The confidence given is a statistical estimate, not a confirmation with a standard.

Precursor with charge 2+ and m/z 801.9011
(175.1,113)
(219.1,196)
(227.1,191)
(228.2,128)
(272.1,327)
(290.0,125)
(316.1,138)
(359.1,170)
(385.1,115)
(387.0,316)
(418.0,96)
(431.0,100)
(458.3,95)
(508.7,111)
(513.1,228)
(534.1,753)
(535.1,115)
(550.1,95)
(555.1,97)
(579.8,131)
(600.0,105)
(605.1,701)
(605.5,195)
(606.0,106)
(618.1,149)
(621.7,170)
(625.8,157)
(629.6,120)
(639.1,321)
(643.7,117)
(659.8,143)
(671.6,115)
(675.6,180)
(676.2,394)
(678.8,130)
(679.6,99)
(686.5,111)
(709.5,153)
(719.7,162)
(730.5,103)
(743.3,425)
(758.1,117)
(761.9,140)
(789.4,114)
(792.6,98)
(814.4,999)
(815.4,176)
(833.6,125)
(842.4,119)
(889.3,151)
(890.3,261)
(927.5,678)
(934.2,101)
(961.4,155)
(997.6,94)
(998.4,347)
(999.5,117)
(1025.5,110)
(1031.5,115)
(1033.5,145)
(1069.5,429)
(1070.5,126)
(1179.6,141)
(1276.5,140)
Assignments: 175.1 y1 +R | 272.1 y2 +P | 385.1 y3 +L | 513.1 y4 +Q | 743.3 y6 +TE | 814.4 y7 +A | 927.5 y8 +I | 998.4 y9 +A | 1069.5 y10 +A | 316.1 b3 +[-17.0265]-QFG | 387.0 b4 +A | 534.1 b5 +M[+15.9949] | 605.1 b6 +A | 676.2 b7 +A | 789.4 b8 +I | 961.4 b10 +AT | 359.1 a4 | 535.1 b5 isotope | 815.4 y7 isotope | 999.5 y9 isotope | 1070.5 y10 isotope
Call: [-17.0265]-QFGAM[+15.9949]AAIATEQLPR (prob. 99%)
Modified residues: cyclisation to pyroglutamate on the N-terminus and oxidation on M5
Formula: C70H111N19O22S
Calculated mass: 1601.7872 Da
Error: +0.3 ppm
Explained intensity: 54%
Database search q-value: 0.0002

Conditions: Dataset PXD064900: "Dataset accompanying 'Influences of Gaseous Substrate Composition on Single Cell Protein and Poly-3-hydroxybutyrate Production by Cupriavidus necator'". Material from Cupriavidus necator H16 was analysed. Cell lysis and trypsin digestion by pressure cycling; nanoLC 240 min on Ultimate 3000 with Orbitrap Fusion Lumos, data-dependent OT-IT acquisition; label-free quantification in Proteome Discoverer. Sample conditions: strain: H16 (ATCC 17699); material: cell pellet; medium: defined minimal medium DSM 55 modified. Digest: trypsin. Acquired on Orbitrap Fusion Lumos. Fragments were measured at unit resolution, so match them within 0.5 m/z.